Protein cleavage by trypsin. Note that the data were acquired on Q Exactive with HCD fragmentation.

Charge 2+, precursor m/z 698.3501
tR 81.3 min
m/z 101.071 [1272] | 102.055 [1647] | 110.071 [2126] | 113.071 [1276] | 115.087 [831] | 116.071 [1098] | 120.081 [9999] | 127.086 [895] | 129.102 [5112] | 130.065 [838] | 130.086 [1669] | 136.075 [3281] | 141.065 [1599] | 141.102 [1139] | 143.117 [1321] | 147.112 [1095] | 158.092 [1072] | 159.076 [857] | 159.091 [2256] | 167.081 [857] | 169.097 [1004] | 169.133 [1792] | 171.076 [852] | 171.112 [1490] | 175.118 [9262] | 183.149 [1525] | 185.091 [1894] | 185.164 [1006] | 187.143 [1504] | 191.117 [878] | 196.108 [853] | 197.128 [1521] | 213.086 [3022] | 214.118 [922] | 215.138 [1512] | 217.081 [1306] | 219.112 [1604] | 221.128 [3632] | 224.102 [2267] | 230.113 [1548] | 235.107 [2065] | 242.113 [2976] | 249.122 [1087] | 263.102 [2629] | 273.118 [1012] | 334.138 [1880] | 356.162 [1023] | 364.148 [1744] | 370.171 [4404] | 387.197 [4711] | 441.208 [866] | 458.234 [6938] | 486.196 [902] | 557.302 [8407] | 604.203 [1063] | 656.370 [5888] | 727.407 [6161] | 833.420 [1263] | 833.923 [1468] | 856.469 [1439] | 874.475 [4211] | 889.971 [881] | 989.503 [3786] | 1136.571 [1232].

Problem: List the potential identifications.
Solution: {"GTTFDFAVVAPDR": "firm"}

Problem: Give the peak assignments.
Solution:
immonium F 120.081
b2-H2O+ 141.065
int. AP-CO 141.102
int. AV-CO 143.117
y1-NH3+ 158.092
b2+ 159.076
int. AP 169.097
int. AV 171.112
y1+ 175.118
int. PD-CO 185.091
int. FA-CO 191.117
int. PD 213.086
int. FA 219.112
int. TF-CO 221.128
int. FD-CO 235.107
b3-H2O+ 242.113
int. TF 249.122
int. FD 263.102
y2-NH3+ 273.118
int. DFA 334.138
int. TFD 364.148
y3-NH3+ 370.171
y3+ 387.197
y4-NH3+ 441.208
y4+ 458.234
y5+ 557.302
y6+ 656.370
y7+ 727.407
y8-H2O+ 856.469
y8+ 874.475
y9+ 989.503
y10+ 1136.571

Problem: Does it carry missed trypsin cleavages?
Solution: It has none.